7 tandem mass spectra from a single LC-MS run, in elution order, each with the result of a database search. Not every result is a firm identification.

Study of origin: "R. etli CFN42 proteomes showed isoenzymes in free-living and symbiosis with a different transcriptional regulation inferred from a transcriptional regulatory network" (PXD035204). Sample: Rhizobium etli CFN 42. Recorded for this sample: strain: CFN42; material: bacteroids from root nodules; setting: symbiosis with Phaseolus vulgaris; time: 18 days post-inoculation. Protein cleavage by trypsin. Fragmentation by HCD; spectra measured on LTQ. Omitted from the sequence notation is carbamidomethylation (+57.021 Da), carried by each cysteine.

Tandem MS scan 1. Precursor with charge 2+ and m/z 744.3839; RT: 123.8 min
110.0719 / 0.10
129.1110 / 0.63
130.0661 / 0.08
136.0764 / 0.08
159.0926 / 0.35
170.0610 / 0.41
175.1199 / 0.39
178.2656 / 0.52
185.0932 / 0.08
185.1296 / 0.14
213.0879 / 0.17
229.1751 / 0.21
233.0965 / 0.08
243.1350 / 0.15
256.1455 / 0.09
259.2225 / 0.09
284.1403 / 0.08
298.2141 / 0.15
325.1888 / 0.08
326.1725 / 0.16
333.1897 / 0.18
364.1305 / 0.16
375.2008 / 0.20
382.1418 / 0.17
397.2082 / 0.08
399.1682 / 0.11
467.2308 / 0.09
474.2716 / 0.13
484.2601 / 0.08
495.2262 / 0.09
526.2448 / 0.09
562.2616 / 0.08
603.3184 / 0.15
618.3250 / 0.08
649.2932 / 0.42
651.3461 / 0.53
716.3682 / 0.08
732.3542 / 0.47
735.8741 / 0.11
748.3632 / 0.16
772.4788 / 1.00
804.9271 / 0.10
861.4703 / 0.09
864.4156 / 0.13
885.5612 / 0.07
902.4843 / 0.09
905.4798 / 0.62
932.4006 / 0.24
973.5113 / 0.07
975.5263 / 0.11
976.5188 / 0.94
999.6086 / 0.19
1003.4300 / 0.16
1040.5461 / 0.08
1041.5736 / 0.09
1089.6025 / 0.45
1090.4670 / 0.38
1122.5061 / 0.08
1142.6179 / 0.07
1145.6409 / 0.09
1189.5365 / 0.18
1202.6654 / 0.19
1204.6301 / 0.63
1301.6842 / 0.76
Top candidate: LAIVSAGYADGYMR via the M+1 peak
Estimated confidence: good
Chemical formula: C66H103N17O20S | Monoisotopic mass: 1485.7286 Da | Bond coverage: 7 of 13 | Taxon: Rhizobium etli | Observed mass: 1486.753 Da (M+1 peak)
Ion assignments:
110.0719 / 0.10 <unassigned>
129.1110 / 0.63 <unassigned>
130.0661 / 0.08 <unassigned>
136.0764 / 0.08 <imm(Y)>
159.0926 / 0.35 <unassigned>
170.0610 / 0.41 <unassigned>
175.1199 / 0.39 <y1>
178.2656 / 0.52 <unassigned>
185.0932 / 0.08 <unassigned>
185.1296 / 0.14 <b2>
213.0879 / 0.17 <unassigned>
229.1751 / 0.21 <unassigned>
233.0965 / 0.08 <unassigned>
243.1350 / 0.15 <unassigned>
256.1455 / 0.09 <unassigned>
259.2225 / 0.09 <unassigned>
284.1403 / 0.08 <unassigned>
298.2141 / 0.15 <b3>
325.1888 / 0.08 <unassigned>
326.1725 / 0.16 <unassigned>
333.1897 / 0.18 <unassigned>
364.1305 / 0.16 <unassigned>
375.2008 / 0.20 <unassigned>
382.1418 / 0.17 <unassigned>
397.2082 / 0.08 <unassigned>
399.1682 / 0.11 <unassigned>
467.2308 / 0.09 <unassigned>
474.2716 / 0.13 <unassigned>
484.2601 / 0.08 <unassigned>
495.2262 / 0.09 <unassigned>
526.2448 / 0.09 <y4>
562.2616 / 0.08 <unassigned>
603.3184 / 0.15 <unassigned>
618.3250 / 0.08 <unassigned>
649.2932 / 0.42 <unassigned>
651.3461 / 0.53 <unassigned>
716.3682 / 0.08 <unassigned>
732.3542 / 0.47 <unassigned>
735.8741 / 0.11 <unassigned>
748.3632 / 0.16 <unassigned>
772.4788 / 1.00 <unassigned>
804.9271 / 0.10 <unassigned>
861.4703 / 0.09 <unassigned>
864.4156 / 0.13 <unassigned>
885.5612 / 0.07 <unassigned>
902.4843 / 0.09 <unassigned>
905.4798 / 0.62 <unassigned>
932.4006 / 0.24 <y8>
973.5113 / 0.07 <unassigned>
975.5263 / 0.11 <unassigned>
976.5188 / 0.94 <unassigned>
999.6086 / 0.19 <unassigned>
1003.4300 / 0.16 <y9>
1040.5461 / 0.08 <unassigned>
1041.5736 / 0.09 <unassigned>
1089.6025 / 0.45 <unassigned>
1090.4670 / 0.38 <y10>
1122.5061 / 0.08 <unassigned>
1142.6179 / 0.07 <unassigned>
1145.6409 / 0.09 <unassigned>
1189.5365 / 0.18 <y11>
1202.6654 / 0.19 <unassigned>
1204.6301 / 0.63 <unassigned>
1301.6842 / 0.76 <unassigned>

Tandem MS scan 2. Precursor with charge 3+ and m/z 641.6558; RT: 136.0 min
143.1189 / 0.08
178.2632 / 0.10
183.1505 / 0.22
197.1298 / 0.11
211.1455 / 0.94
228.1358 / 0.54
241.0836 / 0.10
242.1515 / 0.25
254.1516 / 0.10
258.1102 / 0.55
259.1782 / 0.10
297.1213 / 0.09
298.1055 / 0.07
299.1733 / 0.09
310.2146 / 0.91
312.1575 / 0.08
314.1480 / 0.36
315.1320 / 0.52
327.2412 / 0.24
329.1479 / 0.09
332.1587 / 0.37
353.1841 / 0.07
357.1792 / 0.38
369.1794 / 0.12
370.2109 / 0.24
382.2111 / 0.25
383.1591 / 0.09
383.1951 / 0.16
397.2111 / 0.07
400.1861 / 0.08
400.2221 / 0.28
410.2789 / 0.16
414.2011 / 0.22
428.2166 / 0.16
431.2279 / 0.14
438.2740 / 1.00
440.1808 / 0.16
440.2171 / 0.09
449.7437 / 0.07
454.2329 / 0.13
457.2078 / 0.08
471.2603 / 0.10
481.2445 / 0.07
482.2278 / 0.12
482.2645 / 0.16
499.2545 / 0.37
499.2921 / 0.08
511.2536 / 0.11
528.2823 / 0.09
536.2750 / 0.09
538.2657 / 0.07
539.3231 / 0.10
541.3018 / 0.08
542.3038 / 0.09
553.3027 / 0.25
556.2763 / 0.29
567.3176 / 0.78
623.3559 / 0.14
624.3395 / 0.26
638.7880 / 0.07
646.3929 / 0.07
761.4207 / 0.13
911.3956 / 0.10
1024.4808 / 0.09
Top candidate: RFFDDTELHDLASSIR via the M+1 peak
Estimated confidence: tentative
Observed mass: 1921.946 Da (M+1 peak)
Ion assignments:
143.1189 / 0.08 <unassigned>
178.2632 / 0.10 <unassigned>
183.1505 / 0.22 <unassigned>
197.1298 / 0.11 <unassigned>
211.1455 / 0.94 <unassigned>
228.1358 / 0.54 <unassigned>
241.0836 / 0.10 <unassigned>
242.1515 / 0.25 <unassigned>
254.1516 / 0.10 <unassigned>
258.1102 / 0.55 <unassigned>
259.1782 / 0.10 <unassigned>
297.1213 / 0.09 <unassigned>
298.1055 / 0.07 <unassigned>
299.1733 / 0.09 <unassigned>
310.2146 / 0.91 <unassigned>
312.1575 / 0.08 <unassigned>
314.1480 / 0.36 <unassigned>
315.1320 / 0.52 <unassigned>
327.2412 / 0.24 <unassigned>
329.1479 / 0.09 <unassigned>
332.1587 / 0.37 <unassigned>
353.1841 / 0.07 <unassigned>
357.1792 / 0.38 <unassigned>
369.1794 / 0.12 <unassigned>
370.2109 / 0.24 <unassigned>
382.2111 / 0.25 <unassigned>
383.1591 / 0.09 <unassigned>
383.1951 / 0.16 <unassigned>
397.2111 / 0.07 <unassigned>
400.1861 / 0.08 <unassigned>
400.2221 / 0.28 <unassigned>
410.2789 / 0.16 <unassigned>
414.2011 / 0.22 <unassigned>
428.2166 / 0.16 <unassigned>
431.2279 / 0.14 <unassigned>
438.2740 / 1.00 <unassigned>
440.1808 / 0.16 <unassigned>
440.2171 / 0.09 <unassigned>
449.7437 / 0.07 <y8²⁺>
454.2329 / 0.13 <unassigned>
457.2078 / 0.08 <unassigned>
471.2603 / 0.10 <unassigned>
481.2445 / 0.07 <unassigned>
482.2278 / 0.12 <unassigned>
482.2645 / 0.16 <unassigned>
499.2545 / 0.37 <unassigned>
499.2921 / 0.08 <unassigned>
511.2536 / 0.11 <unassigned>
528.2823 / 0.09 <unassigned>
536.2750 / 0.09 <unassigned>
538.2657 / 0.07 <unassigned>
539.3231 / 0.10 <unassigned>
541.3018 / 0.08 <unassigned>
542.3038 / 0.09 <unassigned>
553.3027 / 0.25 <unassigned>
556.2763 / 0.29 <unassigned>
567.3176 / 0.78 <unassigned>
623.3559 / 0.14 <unassigned>
624.3395 / 0.26 <unassigned>
638.7880 / 0.07 <b10²⁺>
646.3929 / 0.07 <y6>
761.4207 / 0.13 <y7>
911.3956 / 0.10 <b7>
1024.4808 / 0.09 <b8>

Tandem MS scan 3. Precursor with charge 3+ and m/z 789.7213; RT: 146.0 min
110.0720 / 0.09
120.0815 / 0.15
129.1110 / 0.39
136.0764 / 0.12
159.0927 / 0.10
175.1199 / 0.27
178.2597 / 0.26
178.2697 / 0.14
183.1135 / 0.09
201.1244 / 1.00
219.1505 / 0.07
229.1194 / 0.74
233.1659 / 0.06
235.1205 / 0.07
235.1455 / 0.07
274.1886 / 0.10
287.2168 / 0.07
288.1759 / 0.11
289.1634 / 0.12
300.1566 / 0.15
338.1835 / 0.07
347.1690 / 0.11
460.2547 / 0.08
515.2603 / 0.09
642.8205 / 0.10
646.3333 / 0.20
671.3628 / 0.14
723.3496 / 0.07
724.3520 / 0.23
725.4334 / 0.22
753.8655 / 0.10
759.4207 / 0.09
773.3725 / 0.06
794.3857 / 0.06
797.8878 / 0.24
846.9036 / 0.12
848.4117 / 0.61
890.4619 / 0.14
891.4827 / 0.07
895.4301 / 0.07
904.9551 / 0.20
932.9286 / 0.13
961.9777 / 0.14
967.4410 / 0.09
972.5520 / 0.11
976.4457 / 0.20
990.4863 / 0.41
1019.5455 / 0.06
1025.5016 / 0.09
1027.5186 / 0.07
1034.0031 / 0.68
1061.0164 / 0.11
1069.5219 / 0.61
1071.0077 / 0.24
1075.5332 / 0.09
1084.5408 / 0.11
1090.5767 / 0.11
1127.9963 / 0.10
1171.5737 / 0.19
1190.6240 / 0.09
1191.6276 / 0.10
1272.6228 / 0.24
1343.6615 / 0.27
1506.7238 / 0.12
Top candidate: DLASGNLTFYAALENDRPENR via the M+1 peak
Estimated confidence: firm
Chemical formula: C101H156N30O36 | Monoisotopic mass: 2365.1299 Da | Bond coverage: 13 of 20 | Taxon: Rhizobium etli | Observed mass: 2366.142 Da (M+1 peak)
Ion assignments:
110.0720 / 0.09 <unassigned>
120.0815 / 0.15 <imm(F)>
129.1110 / 0.39 <unassigned>
136.0764 / 0.12 <imm(Y)>
159.0927 / 0.10 <unassigned>
175.1199 / 0.27 <y1>
178.2597 / 0.26 <unassigned>
178.2697 / 0.14 <unassigned>
183.1135 / 0.09 <unassigned>
201.1244 / 1.00 <a2>
219.1505 / 0.07 <unassigned>
229.1194 / 0.74 <b2>
233.1659 / 0.06 <unassigned>
235.1205 / 0.07 <unassigned>
235.1455 / 0.07 <unassigned>
274.1886 / 0.10 <unassigned>
287.2168 / 0.07 <unassigned>
288.1759 / 0.11 <unassigned>
289.1634 / 0.12 <y2>
300.1566 / 0.15 <b3>
338.1835 / 0.07 <unassigned>
347.1690 / 0.11 <unassigned>
460.2547 / 0.08 <unassigned>
515.2603 / 0.09 <y4>
642.8205 / 0.10 <y11²⁺>
646.3333 / 0.20 <unassigned>
671.3628 / 0.14 <y5>
723.3496 / 0.07 <unassigned>
724.3520 / 0.23 <y12²⁺>
725.4334 / 0.22 <unassigned>
753.8655 / 0.10 <unassigned>
759.4207 / 0.09 <unassigned>
773.3725 / 0.06 <unassigned>
794.3857 / 0.06 <unassigned>
797.8878 / 0.24 <y13²⁺>
846.9036 / 0.12 <unassigned>
848.4117 / 0.61 <y14²⁺>
890.4619 / 0.14 <unassigned>
891.4827 / 0.07 <unassigned>
895.4301 / 0.07 <unassigned>
904.9551 / 0.20 <y15²⁺>
932.9286 / 0.13 <unassigned>
961.9777 / 0.14 <y16²⁺>
967.4410 / 0.09 <unassigned>
972.5520 / 0.11 <unassigned>
976.4457 / 0.20 <unassigned>
990.4863 / 0.41 <y17²⁺>
1019.5455 / 0.06 <unassigned>
1025.5016 / 0.09 <unassigned>
1027.5186 / 0.07 <unassigned>
1034.0031 / 0.68 <y18²⁺>
1061.0164 / 0.11 <y19-NH3²⁺>
1069.5219 / 0.61 <y19²⁺>
1071.0077 / 0.24 <unassigned>
1075.5332 / 0.09 <unassigned>
1084.5408 / 0.11 <unassigned>
1090.5767 / 0.11 <unassigned>
1127.9963 / 0.10 <unassigned>
1171.5737 / 0.19 <unassigned>
1190.6240 / 0.09 <unassigned>
1191.6276 / 0.10 <unassigned>
1272.6228 / 0.24 <unassigned>
1343.6615 / 0.27 <unassigned>
1506.7238 / 0.12 <unassigned>

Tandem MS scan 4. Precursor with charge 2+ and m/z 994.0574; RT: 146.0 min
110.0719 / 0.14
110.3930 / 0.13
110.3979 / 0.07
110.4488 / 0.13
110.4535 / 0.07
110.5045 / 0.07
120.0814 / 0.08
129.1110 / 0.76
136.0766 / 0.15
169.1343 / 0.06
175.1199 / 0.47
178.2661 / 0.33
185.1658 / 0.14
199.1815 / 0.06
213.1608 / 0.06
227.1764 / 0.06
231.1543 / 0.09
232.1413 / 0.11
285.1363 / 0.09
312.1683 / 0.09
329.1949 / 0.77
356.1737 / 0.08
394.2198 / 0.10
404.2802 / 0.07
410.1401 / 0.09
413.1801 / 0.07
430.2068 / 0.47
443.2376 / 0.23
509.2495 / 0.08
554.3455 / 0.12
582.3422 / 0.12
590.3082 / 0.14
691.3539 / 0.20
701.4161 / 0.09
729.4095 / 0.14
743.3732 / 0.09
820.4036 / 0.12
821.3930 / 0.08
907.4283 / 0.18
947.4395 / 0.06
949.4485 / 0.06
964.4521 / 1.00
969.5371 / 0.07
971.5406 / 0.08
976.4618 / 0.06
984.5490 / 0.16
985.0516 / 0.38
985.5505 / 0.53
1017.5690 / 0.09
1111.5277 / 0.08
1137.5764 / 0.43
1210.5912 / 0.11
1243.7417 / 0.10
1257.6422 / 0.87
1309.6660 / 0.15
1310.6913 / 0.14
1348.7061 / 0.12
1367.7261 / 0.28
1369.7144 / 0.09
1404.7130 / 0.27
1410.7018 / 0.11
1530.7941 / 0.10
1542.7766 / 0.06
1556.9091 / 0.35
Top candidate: RTGDALELIGTSVAVSQLR via the M+1 peak
Estimated confidence: tentative
Observed mass: 1986.100 Da (M+1 peak)
Ion assignments:
110.0719 / 0.14 <unassigned>
110.3930 / 0.13 <unassigned>
110.3979 / 0.07 <unassigned>
110.4488 / 0.13 <unassigned>
110.4535 / 0.07 <unassigned>
110.5045 / 0.07 <unassigned>
120.0814 / 0.08 <unassigned>
129.1110 / 0.76 <unassigned>
136.0766 / 0.15 <unassigned>
169.1343 / 0.06 <unassigned>
175.1199 / 0.47 <y1>
178.2661 / 0.33 <unassigned>
185.1658 / 0.14 <unassigned>
199.1815 / 0.06 <unassigned>
213.1608 / 0.06 <unassigned>
227.1764 / 0.06 <unassigned>
231.1543 / 0.09 <unassigned>
232.1413 / 0.11 <unassigned>
285.1363 / 0.09 <unassigned>
312.1683 / 0.09 <unassigned>
329.1949 / 0.77 <unassigned>
356.1737 / 0.08 <unassigned>
394.2198 / 0.10 <unassigned>
404.2802 / 0.07 <unassigned>
410.1401 / 0.09 <unassigned>
413.1801 / 0.07 <b4-NH3>
430.2068 / 0.47 <b4>
443.2376 / 0.23 <unassigned>
509.2495 / 0.08 <unassigned>
554.3455 / 0.12 <unassigned>
582.3422 / 0.12 <unassigned>
590.3082 / 0.14 <unassigned>
691.3539 / 0.20 <unassigned>
701.4161 / 0.09 <unassigned>
729.4095 / 0.14 <unassigned>
743.3732 / 0.09 <b7>
820.4036 / 0.12 <unassigned>
821.3930 / 0.08 <unassigned>
907.4283 / 0.18 <unassigned>
947.4395 / 0.06 <unassigned>
949.4485 / 0.06 <unassigned>
964.4521 / 1.00 <unassigned>
969.5371 / 0.07 <b9>
971.5406 / 0.08 <unassigned>
976.4618 / 0.06 <unassigned>
984.5490 / 0.16 <precursor-H2O²⁺>
985.0516 / 0.38 <precursor-NH3²⁺>
985.5505 / 0.53 <precursor-NH3²⁺ M+1>
1017.5690 / 0.09 <y10>
1111.5277 / 0.08 <unassigned>
1137.5764 / 0.43 <unassigned>
1210.5912 / 0.11 <unassigned>
1243.7417 / 0.10 <y12>
1257.6422 / 0.87 <unassigned>
1309.6660 / 0.15 <unassigned>
1310.6913 / 0.14 <unassigned>
1348.7061 / 0.12 <unassigned>
1367.7261 / 0.28 <b14-NH3>
1369.7144 / 0.09 <unassigned>
1404.7130 / 0.27 <unassigned>
1410.7018 / 0.11 <unassigned>
1530.7941 / 0.10 <unassigned>
1542.7766 / 0.06 <unassigned>
1556.9091 / 0.35 <y15>

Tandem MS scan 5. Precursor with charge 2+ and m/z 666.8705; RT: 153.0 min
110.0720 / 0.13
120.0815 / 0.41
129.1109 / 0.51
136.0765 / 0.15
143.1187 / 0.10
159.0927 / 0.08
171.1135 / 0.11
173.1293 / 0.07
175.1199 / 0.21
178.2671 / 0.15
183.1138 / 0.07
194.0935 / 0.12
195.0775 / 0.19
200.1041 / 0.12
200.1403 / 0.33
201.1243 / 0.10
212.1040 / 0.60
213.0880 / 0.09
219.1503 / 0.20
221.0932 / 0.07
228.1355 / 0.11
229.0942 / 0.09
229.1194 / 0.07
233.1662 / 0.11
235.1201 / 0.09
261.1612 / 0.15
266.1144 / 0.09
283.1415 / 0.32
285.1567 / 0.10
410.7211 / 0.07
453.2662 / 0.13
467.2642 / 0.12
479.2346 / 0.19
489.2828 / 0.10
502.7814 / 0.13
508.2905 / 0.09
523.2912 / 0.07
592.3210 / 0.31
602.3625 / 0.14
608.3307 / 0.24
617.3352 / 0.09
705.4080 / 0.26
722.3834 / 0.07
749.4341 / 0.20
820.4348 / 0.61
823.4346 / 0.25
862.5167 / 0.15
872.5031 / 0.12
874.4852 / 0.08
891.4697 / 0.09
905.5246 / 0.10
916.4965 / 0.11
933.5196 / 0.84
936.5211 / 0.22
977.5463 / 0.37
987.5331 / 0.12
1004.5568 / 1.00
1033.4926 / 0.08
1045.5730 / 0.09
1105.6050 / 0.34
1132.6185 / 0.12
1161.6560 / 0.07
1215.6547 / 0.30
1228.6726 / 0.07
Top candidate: NLQDLFLNTVR
Estimated confidence: firm
Chemical formula: C59H97N17O18 | Monoisotopic mass: 1331.7197 Da | Bond coverage: 7 of 10 | Taxon: Rhizobium etli | Observed mass: 1331.726 Da | Termini: one end was not made by the enzyme
Ion assignments:
110.0720 / 0.13 <unassigned>
120.0815 / 0.41 <imm(F)>
129.1109 / 0.51 <unassigned>
136.0765 / 0.15 <unassigned>
143.1187 / 0.10 <unassigned>
159.0927 / 0.08 <unassigned>
171.1135 / 0.11 <unassigned>
173.1293 / 0.07 <unassigned>
175.1199 / 0.21 <y1>
178.2671 / 0.15 <unassigned>
183.1138 / 0.07 <unassigned>
194.0935 / 0.12 <unassigned>
195.0775 / 0.19 <unassigned>
200.1041 / 0.12 <unassigned>
200.1403 / 0.33 <a2>
201.1243 / 0.10 <unassigned>
212.1040 / 0.60 <unassigned>
213.0880 / 0.09 <unassigned>
219.1503 / 0.20 <unassigned>
221.0932 / 0.07 <unassigned>
228.1355 / 0.11 <b2>
229.0942 / 0.09 <unassigned>
229.1194 / 0.07 <unassigned>
233.1662 / 0.11 <unassigned>
235.1201 / 0.09 <unassigned>
261.1612 / 0.15 <unassigned>
266.1144 / 0.09 <unassigned>
283.1415 / 0.32 <unassigned>
285.1567 / 0.10 <unassigned>
410.7211 / 0.07 <unassigned>
453.2662 / 0.13 <unassigned>
467.2642 / 0.12 <unassigned>
479.2346 / 0.19 <unassigned>
489.2828 / 0.10 <y4>
502.7814 / 0.13 <unassigned>
508.2905 / 0.09 <unassigned>
523.2912 / 0.07 <unassigned>
592.3210 / 0.31 <unassigned>
602.3625 / 0.14 <y5>
608.3307 / 0.24 <unassigned>
617.3352 / 0.09 <unassigned>
705.4080 / 0.26 <unassigned>
722.3834 / 0.07 <unassigned>
749.4341 / 0.20 <y6>
820.4348 / 0.61 <unassigned>
823.4346 / 0.25 <unassigned>
862.5167 / 0.15 <y7>
872.5031 / 0.12 <unassigned>
874.4852 / 0.08 <unassigned>
891.4697 / 0.09 <unassigned>
905.5246 / 0.10 <unassigned>
916.4965 / 0.11 <unassigned>
933.5196 / 0.84 <unassigned>
936.5211 / 0.22 <unassigned>
977.5463 / 0.37 <y8>
987.5331 / 0.12 <unassigned>
1004.5568 / 1.00 <unassigned>
1033.4926 / 0.08 <unassigned>
1045.5730 / 0.09 <unassigned>
1105.6050 / 0.34 <y9>
1132.6185 / 0.12 <unassigned>
1161.6560 / 0.07 <unassigned>
1215.6547 / 0.30 <unassigned>
1228.6726 / 0.07 <unassigned>

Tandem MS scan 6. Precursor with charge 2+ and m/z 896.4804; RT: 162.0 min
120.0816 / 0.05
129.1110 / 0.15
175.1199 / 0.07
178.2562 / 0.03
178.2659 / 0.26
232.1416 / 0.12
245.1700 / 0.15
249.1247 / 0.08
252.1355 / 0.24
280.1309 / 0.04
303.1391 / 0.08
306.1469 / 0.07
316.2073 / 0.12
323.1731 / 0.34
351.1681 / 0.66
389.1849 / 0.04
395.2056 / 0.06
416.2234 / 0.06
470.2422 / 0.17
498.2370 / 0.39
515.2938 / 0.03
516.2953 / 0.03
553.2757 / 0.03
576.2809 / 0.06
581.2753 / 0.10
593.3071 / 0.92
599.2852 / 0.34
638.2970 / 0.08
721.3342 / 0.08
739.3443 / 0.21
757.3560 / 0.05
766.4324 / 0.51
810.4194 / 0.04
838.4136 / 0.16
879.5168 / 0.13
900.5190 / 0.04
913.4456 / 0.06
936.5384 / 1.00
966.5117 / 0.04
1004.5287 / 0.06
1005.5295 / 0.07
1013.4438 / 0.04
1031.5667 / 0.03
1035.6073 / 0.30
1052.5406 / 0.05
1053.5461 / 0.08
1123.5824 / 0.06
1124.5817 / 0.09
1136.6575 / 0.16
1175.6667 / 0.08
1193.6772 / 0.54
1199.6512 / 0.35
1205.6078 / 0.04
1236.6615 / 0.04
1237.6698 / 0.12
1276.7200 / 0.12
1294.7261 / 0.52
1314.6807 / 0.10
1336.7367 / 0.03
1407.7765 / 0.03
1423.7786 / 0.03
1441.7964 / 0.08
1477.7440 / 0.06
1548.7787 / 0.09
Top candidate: ALAEAVLASGDYLVATAR via the M+1 peak
Estimated confidence: speculative
Could also be: GM[Oxidation]FARGALAAARWIAGR via the M+1 peak, speculative
Observed mass: 1790.946 Da (M+1 peak)
Ion assignments (best match):
120.0816 / 0.05 <unassigned>
129.1110 / 0.15 <unassigned>
175.1199 / 0.07 <y1>
178.2562 / 0.03 <unassigned>
178.2659 / 0.26 <unassigned>
232.1416 / 0.12 <unassigned>
245.1700 / 0.15 <unassigned>
249.1247 / 0.08 <unassigned>
252.1355 / 0.24 <unassigned>
280.1309 / 0.04 <unassigned>
303.1391 / 0.08 <unassigned>
306.1469 / 0.07 <unassigned>
316.2073 / 0.12 <unassigned>
323.1731 / 0.34 <unassigned>
351.1681 / 0.66 <unassigned>
389.1849 / 0.04 <unassigned>
395.2056 / 0.06 <unassigned>
416.2234 / 0.06 <unassigned>
470.2422 / 0.17 <unassigned>
498.2370 / 0.39 <unassigned>
515.2938 / 0.03 <unassigned>
516.2953 / 0.03 <unassigned>
553.2757 / 0.03 <y11-H2O²⁺>
576.2809 / 0.06 <unassigned>
581.2753 / 0.10 <unassigned>
593.3071 / 0.92 <unassigned>
599.2852 / 0.34 <unassigned>
638.2970 / 0.08 <unassigned>
721.3342 / 0.08 <unassigned>
739.3443 / 0.21 <unassigned>
757.3560 / 0.05 <unassigned>
766.4324 / 0.51 <unassigned>
810.4194 / 0.04 <unassigned>
838.4136 / 0.16 <unassigned>
879.5168 / 0.13 <unassigned>
900.5190 / 0.04 <unassigned>
913.4456 / 0.06 <unassigned>
936.5384 / 1.00 <unassigned>
966.5117 / 0.04 <unassigned>
1004.5287 / 0.06 <unassigned>
1005.5295 / 0.07 <unassigned>
1013.4438 / 0.04 <unassigned>
1031.5667 / 0.03 <unassigned>
1035.6073 / 0.30 <unassigned>
1052.5406 / 0.05 <y10>
1053.5461 / 0.08 <y10 M+1>
1123.5824 / 0.06 <y11>
1124.5817 / 0.09 <y11 M+1>
1136.6575 / 0.16 <unassigned>
1175.6667 / 0.08 <unassigned>
1193.6772 / 0.54 <unassigned>
1199.6512 / 0.35 <unassigned>
1205.6078 / 0.04 <unassigned>
1236.6615 / 0.04 <y12>
1237.6698 / 0.12 <y12 M+1>
1276.7200 / 0.12 <unassigned>
1294.7261 / 0.52 <unassigned>
1314.6807 / 0.10 <unassigned>
1336.7367 / 0.03 <unassigned>
1407.7765 / 0.03 <unassigned>
1423.7786 / 0.03 <unassigned>
1441.7964 / 0.08 <unassigned>
1477.7440 / 0.06 <unassigned>
1548.7787 / 0.09 <unassigned>

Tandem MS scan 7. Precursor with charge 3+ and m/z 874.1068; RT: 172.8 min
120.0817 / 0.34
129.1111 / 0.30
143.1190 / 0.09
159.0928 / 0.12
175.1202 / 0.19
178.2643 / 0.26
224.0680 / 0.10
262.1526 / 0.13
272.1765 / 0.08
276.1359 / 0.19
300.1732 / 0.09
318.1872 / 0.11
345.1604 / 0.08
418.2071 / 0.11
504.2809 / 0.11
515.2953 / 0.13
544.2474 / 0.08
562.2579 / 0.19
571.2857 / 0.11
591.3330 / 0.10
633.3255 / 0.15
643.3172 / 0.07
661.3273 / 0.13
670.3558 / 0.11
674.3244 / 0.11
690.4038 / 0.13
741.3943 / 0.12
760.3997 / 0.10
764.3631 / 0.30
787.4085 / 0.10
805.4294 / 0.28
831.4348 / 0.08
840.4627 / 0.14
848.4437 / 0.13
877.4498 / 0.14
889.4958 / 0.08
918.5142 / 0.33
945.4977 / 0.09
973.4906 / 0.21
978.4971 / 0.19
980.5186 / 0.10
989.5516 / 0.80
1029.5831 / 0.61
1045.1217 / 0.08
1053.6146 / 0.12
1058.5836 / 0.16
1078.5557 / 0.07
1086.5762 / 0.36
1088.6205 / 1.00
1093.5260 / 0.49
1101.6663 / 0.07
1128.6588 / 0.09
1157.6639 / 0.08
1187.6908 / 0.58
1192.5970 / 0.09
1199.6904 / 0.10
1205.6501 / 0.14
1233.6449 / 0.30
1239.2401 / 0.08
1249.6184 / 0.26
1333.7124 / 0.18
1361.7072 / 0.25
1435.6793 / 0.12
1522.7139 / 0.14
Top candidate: AAGASNVVAVSAVSGEGVDTLMEEISR via the M+1 peak
Estimated confidence: firm
Chemical formula: C108H183N31O42S | Monoisotopic mass: 2618.2858 Da | Bond coverage: 16 of 26 | Taxon: Rhizobium etli | Observed mass: 2619.299 Da (M+1 peak)
Ion assignments:
120.0817 / 0.34 <unassigned>
129.1111 / 0.30 <unassigned>
143.1190 / 0.09 <unassigned>
159.0928 / 0.12 <unassigned>
175.1202 / 0.19 <y1>
178.2643 / 0.26 <unassigned>
224.0680 / 0.10 <unassigned>
262.1526 / 0.13 <y2>
272.1765 / 0.08 <unassigned>
276.1359 / 0.19 <unassigned>
300.1732 / 0.09 <unassigned>
318.1872 / 0.11 <unassigned>
345.1604 / 0.08 <unassigned>
418.2071 / 0.11 <unassigned>
504.2809 / 0.11 <y4>
515.2953 / 0.13 <unassigned>
544.2474 / 0.08 <unassigned>
562.2579 / 0.19 <unassigned>
571.2857 / 0.11 <b7>
591.3330 / 0.10 <unassigned>
633.3255 / 0.15 <y5>
643.3172 / 0.07 <unassigned>
661.3273 / 0.13 <unassigned>
670.3558 / 0.11 <b8>
674.3244 / 0.11 <unassigned>
690.4038 / 0.13 <unassigned>
741.3943 / 0.12 <b9>
760.3997 / 0.10 <unassigned>
764.3631 / 0.30 <y6>
787.4085 / 0.10 <unassigned>
805.4294 / 0.28 <unassigned>
831.4348 / 0.08 <unassigned>
840.4627 / 0.14 <b10>
848.4437 / 0.13 <unassigned>
877.4498 / 0.14 <y7>
889.4958 / 0.08 <unassigned>
918.5142 / 0.33 <unassigned>
945.4977 / 0.09 <unassigned>
973.4906 / 0.21 <unassigned>
978.4971 / 0.19 <y8>
980.5186 / 0.10 <b12-H2O>
989.5516 / 0.80 <unassigned>
1029.5831 / 0.61 <unassigned>
1045.1217 / 0.08 <unassigned>
1053.6146 / 0.12 <unassigned>
1058.5836 / 0.16 <unassigned>
1078.5557 / 0.07 <unassigned>
1086.5762 / 0.36 <unassigned>
1088.6205 / 1.00 <unassigned>
1093.5260 / 0.49 <y9>
1101.6663 / 0.07 <unassigned>
1128.6588 / 0.09 <unassigned>
1157.6639 / 0.08 <unassigned>
1187.6908 / 0.58 <unassigned>
1192.5970 / 0.09 <y10>
1199.6904 / 0.10 <unassigned>
1205.6501 / 0.14 <unassigned>
1233.6449 / 0.30 <unassigned>
1239.2401 / 0.08 <unassigned>
1249.6184 / 0.26 <y11>
1333.7124 / 0.18 <unassigned>
1361.7072 / 0.25 <unassigned>
1435.6793 / 0.12 <y13>
1522.7139 / 0.14 <y14>